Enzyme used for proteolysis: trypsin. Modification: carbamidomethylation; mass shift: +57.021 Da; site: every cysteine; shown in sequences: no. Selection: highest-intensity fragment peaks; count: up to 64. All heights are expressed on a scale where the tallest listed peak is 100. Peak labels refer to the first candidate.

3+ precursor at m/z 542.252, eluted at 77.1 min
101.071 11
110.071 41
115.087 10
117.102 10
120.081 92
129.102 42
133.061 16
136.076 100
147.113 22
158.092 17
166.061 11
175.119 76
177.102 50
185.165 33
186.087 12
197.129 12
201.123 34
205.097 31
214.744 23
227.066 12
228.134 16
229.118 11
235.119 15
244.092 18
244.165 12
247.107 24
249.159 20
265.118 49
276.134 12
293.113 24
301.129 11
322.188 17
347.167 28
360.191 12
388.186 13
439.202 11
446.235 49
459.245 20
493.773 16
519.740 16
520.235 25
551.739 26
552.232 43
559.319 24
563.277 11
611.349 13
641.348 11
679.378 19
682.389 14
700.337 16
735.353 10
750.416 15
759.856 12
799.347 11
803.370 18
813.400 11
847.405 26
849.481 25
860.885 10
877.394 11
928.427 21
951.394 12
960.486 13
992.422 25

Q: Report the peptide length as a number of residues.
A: 13 residues long.

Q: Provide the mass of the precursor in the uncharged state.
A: Take the m/z, subtract 1.00728, multiply what remains by 3, and you get 1623.734 Da.

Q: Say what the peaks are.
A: 175.119 (y1); 322.188 (y2); 459.245 (y3); 877.394 (y7); 439.202 (y7^2+); 992.422 (y8); 293.113 (b2); 158.092 (y1-17); 641.348 (y5-64); 813.400 (y7-64); 928.427 (y8-64); 551.739 (y9-18^2+); 552.232 (y9-17^2+); 388.186 (b3-18); 265.118 (a2); 101.071 (Q immonium); 110.071 (H immonium); 120.081 (F immonium); 136.076 (Y immonium)

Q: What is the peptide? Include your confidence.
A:
#1 EYIVQDGDVM(ox)HFR, probability 99%

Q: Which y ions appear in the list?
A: y1, y2, y3, y7 and y8.

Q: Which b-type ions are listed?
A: b2.

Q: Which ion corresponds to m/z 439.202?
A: At m/z 439.202: y7^2+, corresponding to the last 7 residues (GDVMHFR), charge 2+.

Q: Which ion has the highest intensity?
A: The ion observed at m/z 136.076 is Y immonium. It represents the immonium ion of tyrosine.